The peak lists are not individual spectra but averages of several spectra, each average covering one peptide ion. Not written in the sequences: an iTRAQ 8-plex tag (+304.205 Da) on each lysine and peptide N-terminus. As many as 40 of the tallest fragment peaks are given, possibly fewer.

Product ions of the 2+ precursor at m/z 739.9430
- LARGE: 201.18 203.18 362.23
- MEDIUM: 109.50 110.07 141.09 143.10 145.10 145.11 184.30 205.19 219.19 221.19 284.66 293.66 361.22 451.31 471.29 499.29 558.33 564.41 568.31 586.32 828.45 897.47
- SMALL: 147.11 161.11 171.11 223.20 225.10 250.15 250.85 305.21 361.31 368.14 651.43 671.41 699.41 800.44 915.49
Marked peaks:
ion	m/z
y1 +K	451.31
y2 +I	564.41
y3 +S	651.43
b1 +G	362.23
b2 +H	499.29
b3 +S	586.32
b4 +L	699.41
b5 +E	828.45
b6 +S	915.49
b3-H2O	568.31
b6-H2O	897.47
a2	471.29
a3	558.33
a4	671.41
a5	800.44
internal HS	225.10
Imm-H	110.07
whole tag	305.21
Hits:
1. GHSLESIK 99%
Molecular formula: C51[13C]14H111N17[15N]2O19; Monoisotopic mass: 1477.8714 Da; Bond coverage: 7 of 7

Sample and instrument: Origin (species): Arabidopsis thaliana. Fragmentation: HCD.